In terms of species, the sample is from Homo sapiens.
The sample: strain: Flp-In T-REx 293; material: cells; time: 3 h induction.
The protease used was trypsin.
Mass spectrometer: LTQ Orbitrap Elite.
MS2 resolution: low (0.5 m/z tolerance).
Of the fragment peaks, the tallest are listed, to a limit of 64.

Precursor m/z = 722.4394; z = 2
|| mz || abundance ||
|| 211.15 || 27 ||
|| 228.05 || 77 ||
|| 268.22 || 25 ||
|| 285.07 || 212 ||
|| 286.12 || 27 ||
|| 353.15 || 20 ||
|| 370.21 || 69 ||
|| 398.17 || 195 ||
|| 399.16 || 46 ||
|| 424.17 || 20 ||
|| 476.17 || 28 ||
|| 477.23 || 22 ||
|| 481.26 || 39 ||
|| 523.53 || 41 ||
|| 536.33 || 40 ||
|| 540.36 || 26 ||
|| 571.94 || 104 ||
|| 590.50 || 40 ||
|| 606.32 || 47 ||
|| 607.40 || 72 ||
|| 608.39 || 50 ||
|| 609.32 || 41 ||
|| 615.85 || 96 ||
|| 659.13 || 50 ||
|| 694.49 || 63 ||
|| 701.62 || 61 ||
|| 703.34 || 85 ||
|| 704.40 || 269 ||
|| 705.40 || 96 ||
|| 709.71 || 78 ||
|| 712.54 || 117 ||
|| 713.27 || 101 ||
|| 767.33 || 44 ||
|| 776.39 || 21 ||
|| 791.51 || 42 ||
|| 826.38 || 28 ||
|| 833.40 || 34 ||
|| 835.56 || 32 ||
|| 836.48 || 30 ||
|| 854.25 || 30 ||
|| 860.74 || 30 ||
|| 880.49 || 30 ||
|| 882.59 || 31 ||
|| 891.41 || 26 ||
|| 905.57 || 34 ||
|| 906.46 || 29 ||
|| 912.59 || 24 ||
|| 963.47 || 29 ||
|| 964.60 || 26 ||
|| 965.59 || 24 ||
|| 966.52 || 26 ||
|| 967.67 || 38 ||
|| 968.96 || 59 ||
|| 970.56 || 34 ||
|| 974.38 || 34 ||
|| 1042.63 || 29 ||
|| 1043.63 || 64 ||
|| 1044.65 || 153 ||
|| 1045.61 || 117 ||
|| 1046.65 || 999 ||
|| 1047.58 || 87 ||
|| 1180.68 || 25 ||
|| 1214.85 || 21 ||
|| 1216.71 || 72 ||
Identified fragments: 211.15: b2-NH3; 228.05: b2; 268.22: b3-NH3; 285.07: b3; 353.15: y3; 370.21: a4; 398.17: b4; 399.16: b4 M+1; 703.34: b7-H2O; 704.40: b7-NH3; 713.27: p-H2O++; 1046.65: y10; 1047.58: y10 M+1; 1216.71: y12
Candidate: NLGIPIITVLGDSK(+4) (confidence 70%)